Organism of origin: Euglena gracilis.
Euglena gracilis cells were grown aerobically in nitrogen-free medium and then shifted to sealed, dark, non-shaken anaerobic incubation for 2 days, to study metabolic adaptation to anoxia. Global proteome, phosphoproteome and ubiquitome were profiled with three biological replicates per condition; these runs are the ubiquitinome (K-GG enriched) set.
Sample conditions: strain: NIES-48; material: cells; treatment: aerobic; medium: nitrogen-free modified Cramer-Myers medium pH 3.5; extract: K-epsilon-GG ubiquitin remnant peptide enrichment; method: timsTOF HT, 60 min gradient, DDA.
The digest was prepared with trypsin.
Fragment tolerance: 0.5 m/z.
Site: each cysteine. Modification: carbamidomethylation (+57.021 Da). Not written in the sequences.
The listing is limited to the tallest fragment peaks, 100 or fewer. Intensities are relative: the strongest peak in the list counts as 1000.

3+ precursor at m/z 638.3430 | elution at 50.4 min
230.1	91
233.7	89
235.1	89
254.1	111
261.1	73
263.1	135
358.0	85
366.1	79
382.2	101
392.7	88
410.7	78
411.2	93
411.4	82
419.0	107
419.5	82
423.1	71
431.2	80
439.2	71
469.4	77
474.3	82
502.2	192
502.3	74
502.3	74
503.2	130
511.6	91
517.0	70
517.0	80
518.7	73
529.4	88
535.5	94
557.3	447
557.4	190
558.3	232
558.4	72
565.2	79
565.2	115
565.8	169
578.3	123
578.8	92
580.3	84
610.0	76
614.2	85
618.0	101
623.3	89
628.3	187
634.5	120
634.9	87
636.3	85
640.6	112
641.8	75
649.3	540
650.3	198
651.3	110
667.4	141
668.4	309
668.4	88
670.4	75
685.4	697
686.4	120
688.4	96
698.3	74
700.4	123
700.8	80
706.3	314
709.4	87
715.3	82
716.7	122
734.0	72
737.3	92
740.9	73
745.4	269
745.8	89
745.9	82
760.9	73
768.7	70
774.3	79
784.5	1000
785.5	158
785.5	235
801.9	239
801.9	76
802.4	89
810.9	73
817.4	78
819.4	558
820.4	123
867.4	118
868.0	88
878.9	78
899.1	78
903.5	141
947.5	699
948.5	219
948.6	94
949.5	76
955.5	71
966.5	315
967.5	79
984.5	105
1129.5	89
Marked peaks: y5 at 557.3; y6 at 685.4; y7 at 784.5; y7 2+ at 392.7; y8 at 947.5; y12 2+ at 706.3; b4 at 431.2; b5 at 502.2; b6 at 649.3; b8 at 819.4; b9 at 966.5; b10 at 1129.5; b10 2+ at 565.8; y2-H2O at 230.1; y6-H2O at 667.4; y6-NH3 at 668.4; y8 2+ or a5 at 474.3; b6 M+1 at 650.3; y6 M+1 at 686.4; y7 M+1 at 785.5; b8 M+1 at 820.4; y8 M+1 at 948.5; b9 M+1 at 967.5
Suggested sequence: LAM(ox)VAM(ox)LGFYVQPLVTK (secure)
Theoretical neutral mass: 1912.0202 Da
Precursor mass error: -6.8 ppm
Explained intensity: 47%
Backbone bonds with an ion: 8 of 16
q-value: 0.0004
Neutral mass: 1912.007 Da